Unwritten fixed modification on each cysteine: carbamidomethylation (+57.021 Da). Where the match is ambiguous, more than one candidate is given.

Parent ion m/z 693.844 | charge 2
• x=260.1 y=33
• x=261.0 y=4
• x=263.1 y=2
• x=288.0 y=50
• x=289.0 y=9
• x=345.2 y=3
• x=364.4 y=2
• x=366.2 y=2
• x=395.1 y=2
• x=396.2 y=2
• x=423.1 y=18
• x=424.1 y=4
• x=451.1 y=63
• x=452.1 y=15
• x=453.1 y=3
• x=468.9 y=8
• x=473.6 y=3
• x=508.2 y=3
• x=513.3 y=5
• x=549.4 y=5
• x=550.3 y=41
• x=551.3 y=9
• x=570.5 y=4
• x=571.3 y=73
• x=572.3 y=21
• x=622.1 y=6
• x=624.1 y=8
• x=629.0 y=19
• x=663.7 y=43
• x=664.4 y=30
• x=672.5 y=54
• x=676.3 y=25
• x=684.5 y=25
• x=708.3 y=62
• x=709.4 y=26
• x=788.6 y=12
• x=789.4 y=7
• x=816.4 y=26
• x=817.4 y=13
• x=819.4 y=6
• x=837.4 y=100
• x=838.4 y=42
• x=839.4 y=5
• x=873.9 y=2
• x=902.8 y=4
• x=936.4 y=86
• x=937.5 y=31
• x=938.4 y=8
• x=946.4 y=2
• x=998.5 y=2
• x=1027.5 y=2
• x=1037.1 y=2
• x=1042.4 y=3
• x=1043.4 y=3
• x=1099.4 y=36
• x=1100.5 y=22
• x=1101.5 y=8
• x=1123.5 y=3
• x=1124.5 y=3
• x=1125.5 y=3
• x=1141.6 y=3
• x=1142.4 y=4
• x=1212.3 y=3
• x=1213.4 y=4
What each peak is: 345.2: y3+ +VAR; 571.3: y5+ +PE; 708.3: y6+ +H; 837.4: y7+ +E; 936.4: y8+ +V; 468.9: y8++; 1099.4: y9+ +Y; 624.1: y10++ +F; 288.0: b2+ +(+26)-NF; 451.1: b3+ +Y; 550.3: b4+ +V; 816.4: b6+ +EH; 1042.4: b8+ +PE; 1141.6: b9+ +V; 1212.3: b10+ +A; 819.4: y7-H2O+; 1123.5: b9-H2O+; 1124.5: b9-NH3+; 260.1: a2+; 423.1: a3+; 684.5: prec-H2O++; 452.1: b3+ M+1; 551.3: b4+ M+1; 572.3: y5+ M+1; 709.4: y6+ M+1; 817.4: b6+ M+1; 838.4: y7+ M+1; 937.5: y8+ M+1; 1100.5: y9+ M+1
Peptide: (+26)-NFYVEHPEVAR
ID confidence: 0.80

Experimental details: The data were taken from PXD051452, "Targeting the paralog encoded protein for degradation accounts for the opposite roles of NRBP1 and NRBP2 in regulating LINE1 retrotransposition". This sample is of Homo sapiens origin. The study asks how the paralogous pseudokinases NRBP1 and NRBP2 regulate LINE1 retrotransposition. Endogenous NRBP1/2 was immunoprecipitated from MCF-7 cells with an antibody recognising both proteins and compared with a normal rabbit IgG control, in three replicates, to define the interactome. Experimental condition: strain: MCF-7; material: cells; extract: immunoprecipitate, in-gel trypsin digest. Protease for the digest: trypsin. Fragment tolerance: 0.5 m/z.